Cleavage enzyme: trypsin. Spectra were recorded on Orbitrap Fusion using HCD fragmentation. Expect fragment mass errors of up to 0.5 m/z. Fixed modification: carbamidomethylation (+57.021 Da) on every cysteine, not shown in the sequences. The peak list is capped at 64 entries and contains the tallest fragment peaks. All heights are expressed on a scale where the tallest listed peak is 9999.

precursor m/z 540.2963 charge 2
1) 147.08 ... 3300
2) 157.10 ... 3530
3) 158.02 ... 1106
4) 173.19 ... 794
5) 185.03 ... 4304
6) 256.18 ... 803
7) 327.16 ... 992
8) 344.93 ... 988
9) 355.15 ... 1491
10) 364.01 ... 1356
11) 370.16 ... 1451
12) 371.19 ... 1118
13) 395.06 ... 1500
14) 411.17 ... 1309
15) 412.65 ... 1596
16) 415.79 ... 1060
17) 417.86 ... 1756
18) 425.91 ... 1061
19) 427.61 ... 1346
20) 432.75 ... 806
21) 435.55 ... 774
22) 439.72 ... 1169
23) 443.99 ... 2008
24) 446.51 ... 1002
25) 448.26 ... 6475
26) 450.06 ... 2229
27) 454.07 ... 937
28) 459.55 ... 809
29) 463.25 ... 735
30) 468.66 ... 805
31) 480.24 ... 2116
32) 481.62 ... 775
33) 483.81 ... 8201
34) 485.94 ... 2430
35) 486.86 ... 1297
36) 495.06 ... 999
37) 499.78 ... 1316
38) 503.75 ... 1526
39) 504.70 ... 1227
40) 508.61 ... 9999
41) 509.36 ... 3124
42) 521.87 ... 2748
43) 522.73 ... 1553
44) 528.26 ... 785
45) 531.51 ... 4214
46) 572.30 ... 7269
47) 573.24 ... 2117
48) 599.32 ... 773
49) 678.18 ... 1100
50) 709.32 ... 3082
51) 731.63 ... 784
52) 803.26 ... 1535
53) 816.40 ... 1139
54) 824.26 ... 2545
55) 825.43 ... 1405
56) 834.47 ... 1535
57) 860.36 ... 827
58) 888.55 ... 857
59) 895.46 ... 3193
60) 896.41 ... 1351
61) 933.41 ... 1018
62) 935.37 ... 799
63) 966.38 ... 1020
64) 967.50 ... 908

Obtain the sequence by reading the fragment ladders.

The precursor is at m/z 540.2963, its charge is 2+, and its neutral mass is 1078.578 Da.

y ladder from the C-terminus, baseline water + proton = 19.018:
y1 147.08: +128.06 = K/Q
y? 572.30: +425.22 = an open gap
y? 709.32: +137.02 = H
y? 824.26: +114.94 = D
y? 895.46: +71.20 = A
y? 966.38: +70.92 = A
Interval from the last y ion to the full peptide (MH+): 113.21 = L/I

b fragments, read from the N-terminus, starting with one proton (1.007):
b2 185.03: +184.02 = a gap that may be A + L/I, or P + S (this step gives no order)
b3 256.18: +71.15 = A
b? 834.47: +578.29 = an open gap
b? 933.41: +98.94 = V
Gap from the last b ion to MH+ - H2O: 128.16 = K/Q

Between the cleavages of b 834.47 and y 572.30, by the precursor mass: 326.18 = perhaps Y + Y

Putting the steps together: LAADH(326.18 Da)V(K/Q). This is not a full sequence. Any L could be I.

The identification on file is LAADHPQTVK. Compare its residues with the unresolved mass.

PQT weighs 326.159, for the gap of 326.18.
The whole peptide comes to 1078.577 Da, against 1078.578 measured.

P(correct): 0.99
Fragment ions:
147.08 → y1
157.10 → a2
185.03 → b2
256.18 → b3
355.15 → y6++
412.65 → y7++
448.26 → y8++
483.81 → y9++
531.51 → precursor-H2O++
572.30 → y5
573.24 → y5 isotope
709.32 → y6
816.40 → b8-H2O
824.26 → y7
825.43 → y7 isotope
834.47 → b8
895.46 → y8
896.41 → y8 isotope
933.41 → b9
966.38 → y9